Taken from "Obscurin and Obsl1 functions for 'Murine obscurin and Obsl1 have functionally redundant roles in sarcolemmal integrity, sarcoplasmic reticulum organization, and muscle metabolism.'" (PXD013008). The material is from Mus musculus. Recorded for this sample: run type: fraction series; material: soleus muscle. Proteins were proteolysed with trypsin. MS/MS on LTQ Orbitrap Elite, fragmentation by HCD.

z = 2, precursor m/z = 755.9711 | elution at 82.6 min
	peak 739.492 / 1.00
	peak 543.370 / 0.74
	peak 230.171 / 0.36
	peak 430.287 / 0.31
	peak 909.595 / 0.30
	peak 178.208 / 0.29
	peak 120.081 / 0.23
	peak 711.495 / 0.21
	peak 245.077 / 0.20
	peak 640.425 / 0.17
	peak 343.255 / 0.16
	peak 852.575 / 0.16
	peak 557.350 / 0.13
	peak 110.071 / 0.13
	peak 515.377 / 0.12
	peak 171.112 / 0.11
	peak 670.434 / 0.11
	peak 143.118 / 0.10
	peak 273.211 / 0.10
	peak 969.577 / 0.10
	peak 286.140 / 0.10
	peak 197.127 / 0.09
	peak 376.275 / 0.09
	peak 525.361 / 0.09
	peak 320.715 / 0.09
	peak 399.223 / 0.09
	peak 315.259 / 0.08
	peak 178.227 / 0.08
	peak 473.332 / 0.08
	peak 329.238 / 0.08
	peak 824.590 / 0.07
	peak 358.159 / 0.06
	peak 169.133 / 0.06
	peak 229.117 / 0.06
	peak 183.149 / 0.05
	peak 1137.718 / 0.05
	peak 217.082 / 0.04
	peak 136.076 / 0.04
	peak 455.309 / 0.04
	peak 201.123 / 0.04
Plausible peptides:
1) [TMT6plex]-ISLPVIGLDELL 0.99
Modifications: a TMT 6/10/11-plex tag on the N-terminus | Molecular formula: C68[13C]4H124N13[15N]O20 | Precursor error: +3.7 ppm | Matched intensity: 73% | Bond coverage: 8 of 11 | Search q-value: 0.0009 | Taxon: Mus musculus | Peptide ends: one end was not made by the enzyme | Order not fixed by the main ion series: L8-D9, E10-L12
Peak annotations: 739.492 [b5]; 543.370 [b3]; 230.171 [cleaved tag]; 430.287 [b2]; 909.595 [b7]; 711.495 [a5]; 245.077 [internal DE]; 640.425 [b4]; 343.255 [b1]; 852.575 [b6]; 515.377 [a3]; 171.112 [internal IG]; 143.118 [internal IG-CO]; 286.140 [internal GLD]; 197.127 [internal PV]; 525.361 [b3-H2O]; 399.223 [internal IGLD]; 315.259 [a1]; 358.159 [internal LDE]; 169.133 [internal PV-CO]; 229.117 [internal LD]; 1137.718 [b9]; 217.082 [internal DE-CO]; 201.123 [internal SL]